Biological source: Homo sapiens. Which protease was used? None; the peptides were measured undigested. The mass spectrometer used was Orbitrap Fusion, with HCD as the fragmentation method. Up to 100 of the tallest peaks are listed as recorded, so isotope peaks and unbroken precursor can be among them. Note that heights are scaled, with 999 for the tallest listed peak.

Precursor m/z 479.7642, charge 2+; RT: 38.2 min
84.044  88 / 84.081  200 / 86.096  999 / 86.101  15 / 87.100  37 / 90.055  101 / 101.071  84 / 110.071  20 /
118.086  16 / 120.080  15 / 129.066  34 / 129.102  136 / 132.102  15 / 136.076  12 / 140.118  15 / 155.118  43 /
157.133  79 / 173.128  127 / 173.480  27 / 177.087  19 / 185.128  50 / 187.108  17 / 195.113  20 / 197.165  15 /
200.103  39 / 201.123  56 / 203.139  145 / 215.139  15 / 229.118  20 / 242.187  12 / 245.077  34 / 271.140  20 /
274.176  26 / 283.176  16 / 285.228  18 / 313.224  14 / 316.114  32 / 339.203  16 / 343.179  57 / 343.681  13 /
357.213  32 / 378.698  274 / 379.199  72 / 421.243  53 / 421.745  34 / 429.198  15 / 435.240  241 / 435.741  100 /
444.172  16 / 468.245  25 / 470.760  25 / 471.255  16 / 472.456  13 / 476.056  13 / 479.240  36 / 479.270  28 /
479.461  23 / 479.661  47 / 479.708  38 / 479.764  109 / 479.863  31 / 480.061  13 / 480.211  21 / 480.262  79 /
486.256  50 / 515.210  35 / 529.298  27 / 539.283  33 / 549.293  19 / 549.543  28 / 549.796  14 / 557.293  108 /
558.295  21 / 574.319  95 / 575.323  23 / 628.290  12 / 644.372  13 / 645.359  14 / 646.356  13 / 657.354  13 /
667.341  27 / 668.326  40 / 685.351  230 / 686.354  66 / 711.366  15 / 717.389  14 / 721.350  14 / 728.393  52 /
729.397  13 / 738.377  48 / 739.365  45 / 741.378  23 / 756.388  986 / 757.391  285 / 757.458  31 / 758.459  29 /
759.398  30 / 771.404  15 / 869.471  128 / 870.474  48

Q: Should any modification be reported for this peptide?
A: None to report.

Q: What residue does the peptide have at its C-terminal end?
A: A = alanine.

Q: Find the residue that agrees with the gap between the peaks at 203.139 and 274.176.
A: The two peaks differ by 71.037; this matches alanine (A), residue mass 71.037.

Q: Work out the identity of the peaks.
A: 84.04 imm E-H2O, 84.08 imm K-NH3, 86.10 imm L/I, 87.10 imm L/I 13C, 90.06 y1, 101.07 imm Q, 185.13 y2-H2O, 200.10 int. AQ, 201.12 int. LD-CO, 203.14 y2, 229.12 int. LD, 242.19 b2, 245.08 int. DE, 271.14 int. AQA, 274.18 y3, 316.11 int. DEA, 339.20 b3-H2O, 343.18 b6 2+, 343.68 b6 2+ 13C, 357.21 b3, 378.70 b7 2+, 379.20 b7 2+ 13C, 429.20 int. LDEA, 435.24 b8 2+, 435.74 b8 2+ 13C, 444.17 int. DEAQ, 468.25 b4-H2O, 470.76 precursor-H2O 2+, 471.26 precursor-NH3 2+, 479.76 precursor 2+, 486.26 b4, 529.30 a5, 539.28 b5-H2O, 557.29 b5, 558.30 b5 13C, 657.35 a6, 667.34 b6-H2O, 668.33 b6-NH3, 685.35 b6, 686.35 b6 13C, 728.39 a7, 729.40 a7 13C, 738.38 b7-H2O, 739.37 b7-NH3, 756.39 b7, 757.39 b7 13C, 869.47 b8, 870.47 b8 13C

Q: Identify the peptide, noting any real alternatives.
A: KLDEAQALA
Assignment confidence: very high, 99%

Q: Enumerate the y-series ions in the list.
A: y1, y2 and y3.